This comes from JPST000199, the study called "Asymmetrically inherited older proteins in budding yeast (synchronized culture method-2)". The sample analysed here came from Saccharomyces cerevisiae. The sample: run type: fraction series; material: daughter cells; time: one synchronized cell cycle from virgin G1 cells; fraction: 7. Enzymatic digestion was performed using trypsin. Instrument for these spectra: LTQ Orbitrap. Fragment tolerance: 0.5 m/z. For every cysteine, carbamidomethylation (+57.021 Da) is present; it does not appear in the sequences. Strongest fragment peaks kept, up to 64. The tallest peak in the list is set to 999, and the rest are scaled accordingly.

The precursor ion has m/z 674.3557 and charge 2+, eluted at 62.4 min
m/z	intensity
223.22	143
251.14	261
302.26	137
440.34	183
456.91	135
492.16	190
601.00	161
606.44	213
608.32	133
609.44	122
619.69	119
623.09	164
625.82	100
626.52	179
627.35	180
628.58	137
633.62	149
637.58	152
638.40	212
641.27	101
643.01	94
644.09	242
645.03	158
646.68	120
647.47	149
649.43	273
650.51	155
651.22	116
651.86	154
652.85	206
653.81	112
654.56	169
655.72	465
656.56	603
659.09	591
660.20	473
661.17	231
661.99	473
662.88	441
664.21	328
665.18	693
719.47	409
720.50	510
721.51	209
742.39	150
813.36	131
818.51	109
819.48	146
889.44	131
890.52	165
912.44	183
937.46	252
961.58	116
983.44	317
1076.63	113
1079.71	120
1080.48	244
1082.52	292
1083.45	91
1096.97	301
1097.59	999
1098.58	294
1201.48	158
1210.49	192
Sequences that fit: {"HICSEDAVAVLK[Label:13C(6)]": 0.99}
Molecular formula: C51[13C]6H96N16O19S | Monoisotopic mass: 1346.6960 Da | Share of listed intensity explained: 30% | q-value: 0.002 | From protein: Cytochrome c lysine N-methyltransferase 1 (CTM1, P38818) | Taxon: Saccharomyces cerevisiae | Order not fixed by the main ion series: H1-I2, S4-E5, L11-K12
Fragment matches: 223.22 = a2+ | 251.14 = b2+ | 456.91 = b8++ | 606.44 = y6+ | 627.35 = b5+ | 665.18 = parent-H2O++ | 721.51 = y7+ | 742.39 = b6+ | 813.36 = b7+ | 912.44 = b8+ | 937.46 = y9+ | 983.44 = b9+ | 1082.52 = b10+ | 1083.45 = b10+ iso1 | 1097.59 = y10+ | 1098.58 = y10+ iso1